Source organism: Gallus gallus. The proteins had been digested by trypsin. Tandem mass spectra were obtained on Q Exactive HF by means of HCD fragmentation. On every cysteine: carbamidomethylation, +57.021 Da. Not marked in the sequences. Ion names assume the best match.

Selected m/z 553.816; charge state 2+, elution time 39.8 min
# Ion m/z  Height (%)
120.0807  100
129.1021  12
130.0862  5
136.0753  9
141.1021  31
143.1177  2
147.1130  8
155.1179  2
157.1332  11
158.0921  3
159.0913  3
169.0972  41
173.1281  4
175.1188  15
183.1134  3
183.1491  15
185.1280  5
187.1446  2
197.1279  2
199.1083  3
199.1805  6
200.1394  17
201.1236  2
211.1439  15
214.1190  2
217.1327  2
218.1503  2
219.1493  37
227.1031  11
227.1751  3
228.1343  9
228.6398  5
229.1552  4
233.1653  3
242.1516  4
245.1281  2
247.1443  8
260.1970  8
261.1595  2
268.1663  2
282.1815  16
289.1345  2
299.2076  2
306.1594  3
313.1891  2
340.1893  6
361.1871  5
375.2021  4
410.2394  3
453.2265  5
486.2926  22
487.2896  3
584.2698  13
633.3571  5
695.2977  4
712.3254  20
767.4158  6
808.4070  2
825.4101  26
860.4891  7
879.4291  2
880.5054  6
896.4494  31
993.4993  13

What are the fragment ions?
[(147.1130, "y1 +K"), (260.1970, "y2 +I"), (486.2926, "y4 +PE"), (633.3571, "y5 +F"), (860.4891, "y7 +NL"), (247.1443, "b2 +FV"), (361.1871, "b3 +N"), (129.1021, "y1-H2O"), (130.0862, "y1-NH3"), (219.1493, "a2"), (340.1893, "internal-PEI"), (375.2021, "internal-NLF"), (120.0807, "immonium F")]

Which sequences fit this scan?
FVNLFPEIK
How sure: 99%
Likely co-fragmented peptide: LPALQMFMR [z=2] - y1 175.1188, b2 211.1439, b3 282.1815, y2 306.1594, y3 453.2265, y4 584.2698, y5 712.3254, y6 825.4101, y7 896.4494, y8 993.4993